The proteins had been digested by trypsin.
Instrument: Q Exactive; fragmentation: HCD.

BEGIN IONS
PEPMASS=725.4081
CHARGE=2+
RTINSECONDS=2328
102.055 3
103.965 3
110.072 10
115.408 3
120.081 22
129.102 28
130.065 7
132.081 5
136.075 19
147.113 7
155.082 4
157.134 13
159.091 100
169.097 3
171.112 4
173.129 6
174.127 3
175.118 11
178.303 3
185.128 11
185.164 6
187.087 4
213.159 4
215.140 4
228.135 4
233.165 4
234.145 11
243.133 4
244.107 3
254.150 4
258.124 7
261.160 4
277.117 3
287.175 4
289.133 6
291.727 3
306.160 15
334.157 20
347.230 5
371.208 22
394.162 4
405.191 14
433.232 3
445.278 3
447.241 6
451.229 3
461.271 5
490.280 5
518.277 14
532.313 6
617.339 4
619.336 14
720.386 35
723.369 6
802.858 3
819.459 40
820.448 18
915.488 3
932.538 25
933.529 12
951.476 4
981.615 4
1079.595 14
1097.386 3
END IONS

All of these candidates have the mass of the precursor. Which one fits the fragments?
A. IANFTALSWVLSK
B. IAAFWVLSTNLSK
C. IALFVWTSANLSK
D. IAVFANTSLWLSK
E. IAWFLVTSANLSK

Option E.

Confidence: very strong, 99%
What each peak is: 120.081: imm(F), 129.102: y1-H2O, 147.113: y1, 157.134: a2, 159.091: imm(W), 185.128: b2, 185.164: int. LV-CO, 213.159: int. LV, 228.135: int. NL, 233.165: int. FL-CO, 234.145: y2, 258.124: int. AW, 261.160: int. FL, 306.160: int. WF-CO, 334.157: int. WF, 347.230: y3, 371.208: b3, 405.191: int. AWF, 447.241: int. WFL, 461.271: y4, 490.280: a4, 518.277: b4, 532.313: y5, 619.336: y6, 720.386: y7, 819.459: y8, 932.538: y9, 1079.595: y10